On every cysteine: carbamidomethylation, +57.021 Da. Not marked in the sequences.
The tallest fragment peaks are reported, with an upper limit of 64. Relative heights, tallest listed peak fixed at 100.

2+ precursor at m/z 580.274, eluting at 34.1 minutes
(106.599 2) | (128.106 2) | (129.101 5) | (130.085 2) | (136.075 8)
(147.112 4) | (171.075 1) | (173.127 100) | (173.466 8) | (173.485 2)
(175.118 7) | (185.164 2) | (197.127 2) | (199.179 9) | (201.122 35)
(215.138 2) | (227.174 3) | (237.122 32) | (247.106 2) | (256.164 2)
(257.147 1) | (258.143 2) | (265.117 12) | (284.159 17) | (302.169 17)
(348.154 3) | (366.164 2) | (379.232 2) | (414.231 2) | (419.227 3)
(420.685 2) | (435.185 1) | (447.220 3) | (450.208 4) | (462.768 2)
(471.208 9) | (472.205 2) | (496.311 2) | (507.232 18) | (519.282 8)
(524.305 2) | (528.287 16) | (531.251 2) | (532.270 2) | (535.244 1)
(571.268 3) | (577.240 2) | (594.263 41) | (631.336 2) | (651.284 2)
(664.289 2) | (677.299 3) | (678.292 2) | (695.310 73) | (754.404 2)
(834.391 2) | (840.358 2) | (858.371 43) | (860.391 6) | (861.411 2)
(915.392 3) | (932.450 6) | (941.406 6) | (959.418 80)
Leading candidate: SITYTSGGSMR
Certainty: 99%
Modifications: none
Monoisotopic mass: 1158.5339 Da
Matched intensity: 82%
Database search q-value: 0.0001
Measured neutral mass: 1158.533 Da
Stretches of unproven order: S1-I2, G8-M10
Ion assignments: imm(Y) at 136.075, a2 at 173.127, y1 at 175.118, IT-H2O internal at 197.127, b2 at 201.122, IT internal at 215.138, TY-CO internal at 237.122, TY-H2O internal at 247.106, TY internal at 265.117, b3-H2O at 284.159, b3 at 302.169, y7^2 at 348.154, TYT internal at 366.164, y8-H2O^2 at 420.685, b4-H2O at 447.220, y4 at 450.208, y9-H2O^2 at 471.208, y5 at 507.232, parent-H2O^2 at 571.268, y6-NH3 at 577.240, y6 at 594.263, y7-H2O at 677.299, y7 at 695.310, y8-H2O at 840.358, y8 at 858.371, y9-H2O at 941.406, y9 at 959.418

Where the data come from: Biological source: Labeo rohita. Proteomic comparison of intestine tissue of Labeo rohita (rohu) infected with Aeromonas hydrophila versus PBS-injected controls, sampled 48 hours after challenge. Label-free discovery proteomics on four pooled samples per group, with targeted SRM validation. Protease used: trypsin. Instrument: Orbitrap Fusion, HCD.